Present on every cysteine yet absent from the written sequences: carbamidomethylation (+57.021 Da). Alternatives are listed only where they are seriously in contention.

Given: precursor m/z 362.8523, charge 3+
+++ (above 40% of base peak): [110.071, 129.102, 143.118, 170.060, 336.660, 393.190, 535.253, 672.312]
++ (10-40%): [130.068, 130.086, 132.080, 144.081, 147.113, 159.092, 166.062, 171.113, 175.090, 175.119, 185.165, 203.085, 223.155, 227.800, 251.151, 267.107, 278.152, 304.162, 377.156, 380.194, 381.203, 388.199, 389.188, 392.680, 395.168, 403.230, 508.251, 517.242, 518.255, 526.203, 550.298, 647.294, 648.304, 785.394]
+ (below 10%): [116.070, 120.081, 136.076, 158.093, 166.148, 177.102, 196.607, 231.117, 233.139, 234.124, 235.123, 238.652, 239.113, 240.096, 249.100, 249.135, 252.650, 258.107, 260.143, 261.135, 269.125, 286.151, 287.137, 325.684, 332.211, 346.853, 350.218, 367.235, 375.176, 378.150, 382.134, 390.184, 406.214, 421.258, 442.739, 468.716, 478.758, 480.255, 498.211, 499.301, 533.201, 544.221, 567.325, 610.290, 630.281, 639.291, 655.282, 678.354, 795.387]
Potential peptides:
- MAVLHEQMK, 99%
Chemical formula: C46H79N13O13S2
Backbone bonds with an ion: 7 of 8
Protein: Nuclear autoantigenic sperm protein (Nasp, Q99MD9)
Protein positions: 604-612
Measured neutral mass: 1085.535 Da
Peak identities: 147.113: y1 | 278.152: y2 | 406.214: y3 | 535.253: y4 | 672.312: y5 | 336.660: y5^2 | 785.394: y6 | 442.739: y7^2 | 203.085: b2 | 129.102: y1-H2O | 130.086: y1-NH3 | 260.143: y2-H2O | 388.199: y3-H2O | 389.188: y3-NH3 | 517.242: y4-H2O | 655.282: y5-NH3 | 175.090: a2 | 350.218: VLH internal | 377.156: HEQ-H2O internal | 380.194: LHE internal | 395.168: HEQ internal | 421.258: AVLH internal | 508.251: LHEQ internal | 526.203: HEQM internal | 110.071: imm(H)

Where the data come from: Species of origin: Mus musculus. The proteins were cleaved with trypsin. The measurements used Orbitrap Exploris 480 as the mass spectrometer and HCD for fragmentation.